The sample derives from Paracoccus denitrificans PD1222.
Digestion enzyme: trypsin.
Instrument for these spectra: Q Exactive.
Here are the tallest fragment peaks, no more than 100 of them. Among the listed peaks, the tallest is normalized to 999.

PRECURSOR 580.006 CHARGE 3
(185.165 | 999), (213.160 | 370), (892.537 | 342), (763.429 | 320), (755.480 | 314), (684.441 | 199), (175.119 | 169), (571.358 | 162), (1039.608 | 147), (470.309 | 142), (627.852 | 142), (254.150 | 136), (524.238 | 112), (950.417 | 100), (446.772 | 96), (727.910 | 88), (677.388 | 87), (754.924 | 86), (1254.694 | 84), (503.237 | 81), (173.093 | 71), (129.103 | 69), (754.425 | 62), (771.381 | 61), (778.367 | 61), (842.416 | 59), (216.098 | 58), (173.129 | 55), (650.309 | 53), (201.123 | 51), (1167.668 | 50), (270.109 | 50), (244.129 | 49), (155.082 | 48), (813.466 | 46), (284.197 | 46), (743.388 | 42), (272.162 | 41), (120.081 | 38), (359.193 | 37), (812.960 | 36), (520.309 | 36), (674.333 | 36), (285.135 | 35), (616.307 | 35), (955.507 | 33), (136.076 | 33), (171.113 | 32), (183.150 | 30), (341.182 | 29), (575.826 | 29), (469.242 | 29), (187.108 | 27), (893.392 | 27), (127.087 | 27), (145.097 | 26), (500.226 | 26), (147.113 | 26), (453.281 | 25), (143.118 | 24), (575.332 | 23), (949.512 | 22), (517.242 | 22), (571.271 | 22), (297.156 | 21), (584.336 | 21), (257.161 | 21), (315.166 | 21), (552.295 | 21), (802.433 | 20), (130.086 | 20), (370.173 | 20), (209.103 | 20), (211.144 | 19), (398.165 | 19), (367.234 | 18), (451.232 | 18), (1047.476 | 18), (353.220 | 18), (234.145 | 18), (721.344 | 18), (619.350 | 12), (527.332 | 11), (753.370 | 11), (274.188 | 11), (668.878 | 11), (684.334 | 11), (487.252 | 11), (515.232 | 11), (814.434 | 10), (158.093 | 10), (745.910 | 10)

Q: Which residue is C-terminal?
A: Arginine (R).

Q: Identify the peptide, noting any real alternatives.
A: IVATVSQFHAITPVVR 99%

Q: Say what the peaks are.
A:
* 175.119 = y1
* 274.188 = y2
* 470.309 = y4
* 571.358 = y5
* 684.441 = y6
* 755.480 = y7
* 892.537 = y8
* 446.772 = y8^2
* 1039.608 = y9
* 520.309 = y9^2
* 1254.694 = y11
* 627.852 = y11^2
* 677.388 = y12^2
* 727.910 = y13^2
* 763.429 = y14^2
* 812.960 = y15^2
* 213.160 = b2
* 284.197 = b3
* 584.336 = b11^2
* 158.093 = y1-17
* 257.161 = y2-17
* 453.281 = y4-17
* 668.878 = y12-17^2
* 754.425 = y14-18^2
* 367.234 = b4-18
* 185.165 = a2
* 143.118 = internal-VA-28
* 145.097 = internal-AT-28
* 155.082 = internal-AT-18
* 171.113 = internal-VA
* 173.093 = internal-AT
* 173.129 = internal-TV-28
* 187.108 = internal-VS
* 201.123 = internal-TV
* 209.103 = internal-HA
* 216.098 = internal-SQ
* 254.150 = internal-VAT-18
* 272.162 = internal-VAT
* 285.135 = internal-FH
* 297.156 = internal-VSQ-18
* 315.166 = internal-VSQ
* 359.193 = internal-ATVS
* 500.226 = internal-SQFH
* 120.081 = imm F
* 754.924 = y14-18^2 M+1
* 813.466 = y15^2 M+1